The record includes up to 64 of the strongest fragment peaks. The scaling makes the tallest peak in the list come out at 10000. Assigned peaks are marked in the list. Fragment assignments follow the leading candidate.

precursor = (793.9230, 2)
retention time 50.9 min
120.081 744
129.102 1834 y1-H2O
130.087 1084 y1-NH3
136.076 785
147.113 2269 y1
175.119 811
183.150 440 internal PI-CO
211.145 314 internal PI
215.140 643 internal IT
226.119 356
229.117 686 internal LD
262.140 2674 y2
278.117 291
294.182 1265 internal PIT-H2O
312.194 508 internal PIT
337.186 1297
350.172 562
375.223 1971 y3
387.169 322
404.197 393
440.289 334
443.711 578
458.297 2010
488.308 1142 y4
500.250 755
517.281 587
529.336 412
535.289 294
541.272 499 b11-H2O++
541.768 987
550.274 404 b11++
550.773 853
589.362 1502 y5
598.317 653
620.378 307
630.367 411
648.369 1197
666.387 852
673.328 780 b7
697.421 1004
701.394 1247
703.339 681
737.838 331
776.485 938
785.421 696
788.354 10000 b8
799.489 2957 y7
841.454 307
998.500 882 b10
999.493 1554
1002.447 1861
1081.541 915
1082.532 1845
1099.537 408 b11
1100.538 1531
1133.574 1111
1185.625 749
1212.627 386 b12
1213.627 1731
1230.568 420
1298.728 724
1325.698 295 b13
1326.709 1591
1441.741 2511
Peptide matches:
1) ADRGSSVDPITLLDK	0.99
Mods: none | Formula: C67H115N19O25 | Error: +0.2 ppm | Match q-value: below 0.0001 | From protein: 5-methyltetrahydropteroyltriglutamate--homocysteine S-methyltransferase (SMACR_05345, A0A8S8ZWH3) | Residues: 172-186 | Organism: Sordaria macrospora | Order taken from the database: A1-V7, P9-I10

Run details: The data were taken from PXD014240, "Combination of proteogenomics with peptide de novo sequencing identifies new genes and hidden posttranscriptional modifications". Taxonomy: Sordaria macrospora. Sample details: strain: R19027 (wild type); genotype: wild type; genome: PRJNA391581; material: mycelium; time: 7 days; medium: BMM liquid medium; method: trypsin digestion, pH 8. The peptides come from proteins digested with trypsin.